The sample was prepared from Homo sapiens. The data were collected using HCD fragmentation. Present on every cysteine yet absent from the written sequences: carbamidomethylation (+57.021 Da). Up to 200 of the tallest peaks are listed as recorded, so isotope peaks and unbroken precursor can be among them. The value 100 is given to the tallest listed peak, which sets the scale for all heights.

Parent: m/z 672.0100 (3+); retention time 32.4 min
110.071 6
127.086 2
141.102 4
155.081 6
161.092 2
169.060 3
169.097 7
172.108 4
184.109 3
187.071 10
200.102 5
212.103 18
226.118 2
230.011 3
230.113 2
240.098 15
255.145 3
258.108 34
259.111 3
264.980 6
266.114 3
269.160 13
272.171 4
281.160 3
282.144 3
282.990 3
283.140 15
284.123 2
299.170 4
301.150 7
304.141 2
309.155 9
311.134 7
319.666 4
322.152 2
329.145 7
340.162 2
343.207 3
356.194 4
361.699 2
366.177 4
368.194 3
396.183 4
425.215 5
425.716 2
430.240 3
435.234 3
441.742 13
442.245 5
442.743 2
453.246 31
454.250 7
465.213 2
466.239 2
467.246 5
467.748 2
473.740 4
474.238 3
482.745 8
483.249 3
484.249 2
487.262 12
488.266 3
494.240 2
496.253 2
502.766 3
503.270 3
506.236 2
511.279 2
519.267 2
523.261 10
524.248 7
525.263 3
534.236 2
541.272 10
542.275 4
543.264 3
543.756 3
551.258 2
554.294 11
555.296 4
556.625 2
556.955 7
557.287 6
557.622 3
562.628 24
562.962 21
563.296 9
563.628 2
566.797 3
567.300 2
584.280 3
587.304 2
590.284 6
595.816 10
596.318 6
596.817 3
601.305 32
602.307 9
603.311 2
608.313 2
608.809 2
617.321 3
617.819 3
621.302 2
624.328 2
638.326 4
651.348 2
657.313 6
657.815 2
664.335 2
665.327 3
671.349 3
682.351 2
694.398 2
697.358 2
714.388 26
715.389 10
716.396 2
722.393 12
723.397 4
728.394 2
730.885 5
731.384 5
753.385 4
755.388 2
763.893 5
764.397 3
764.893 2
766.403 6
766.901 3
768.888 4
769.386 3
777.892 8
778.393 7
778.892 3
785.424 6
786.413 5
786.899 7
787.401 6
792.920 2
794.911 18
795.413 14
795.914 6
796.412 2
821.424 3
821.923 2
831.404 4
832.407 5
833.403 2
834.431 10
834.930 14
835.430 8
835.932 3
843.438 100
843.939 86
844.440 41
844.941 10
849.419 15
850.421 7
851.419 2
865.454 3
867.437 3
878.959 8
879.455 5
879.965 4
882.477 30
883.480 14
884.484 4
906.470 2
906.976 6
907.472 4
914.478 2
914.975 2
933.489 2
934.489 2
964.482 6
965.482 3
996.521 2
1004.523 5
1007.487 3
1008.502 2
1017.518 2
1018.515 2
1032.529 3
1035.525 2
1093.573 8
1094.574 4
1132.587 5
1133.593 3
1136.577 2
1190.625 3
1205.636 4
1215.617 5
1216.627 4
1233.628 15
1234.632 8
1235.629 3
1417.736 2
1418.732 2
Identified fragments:
ion	m/z
y2	269.160
y3	356.194
y4	453.246
y5	554.294
y6	682.351
y7	753.385
y8	867.437
y9	964.482
y9++	482.745
y10	1035.525
y11	1136.577
y12	1233.628
y12++	617.321
y14++	730.885
y15++	766.403
y16++	794.911
y17++	843.438
y18++	878.959
y19++	914.478
b2	187.071
b3	258.108
b4	329.145
y4-H2O	435.234
y6-H2O	664.335
y6-NH3	665.327
y7-H2O++	368.194
y8-H2O	849.419
y8-H2O++	425.215
y9-H2O++	473.740
y10-H2O	1017.518
y12-H2O	1215.617
y12-H2O++	608.313
y12-NH3++	608.809
y16-NH3++	786.413
y17-H2O++	834.431
y17-NH3++	834.930
b2-H2O	169.060
b3-H2O	240.098
b4-H2O	311.134
b6-H2O	465.213
b12-H2O	1032.529
a3	230.113
a4	301.150
internal PG-CO	127.086
internal AP-CO	141.102
internal PG	155.081
internal AP	169.097
internal AQ-CO	172.108
internal PN-CO	184.109
internal AQ	200.102
internal PN	212.103
internal APG	226.118
internal APN	283.140
internal PSH-H2O	304.141
internal PSH	322.152
imm. H	110.071
b3 isotope	259.111
y8-H2O++ isotope	425.716
y4 isotope	454.250
y9-H2O++ isotope	474.238
y9++ isotope	483.249
y5 isotope	555.296
y12++ isotope	617.819
y14++ isotope	731.384
y15++ isotope	766.901
y16++ isotope	795.413
y16++ 2nd isotope	795.914
y16++ 3rd isotope	796.412
y17-NH3++ isotope	835.430
y17-NH3++ 2nd isotope	835.932
y17++ isotope	843.939
y17++ 2nd isotope	844.440
y17++ 3rd isotope	844.941
y8-H2O isotope	850.421
y8-H2O 2nd isotope	851.419
y18++ isotope	879.455
y19++ isotope	914.975
y9 isotope	965.482
y10-H2O isotope	1018.515
y12-H2O isotope	1216.627
y12 isotope	1234.632
y12 2nd isotope	1235.629
Suggested sequence: EGAAPGAARPTAPNAQTPSHL
Conf.: confident
PTMs: none; Calculated monoisotopic mass: 2013.0028 Da; Backbone bonds with an ion: 17 of 20; Observed mass: 2013.008 Da; Order not fixed by the main ion series: E1-G2, A8-R9, H20-L21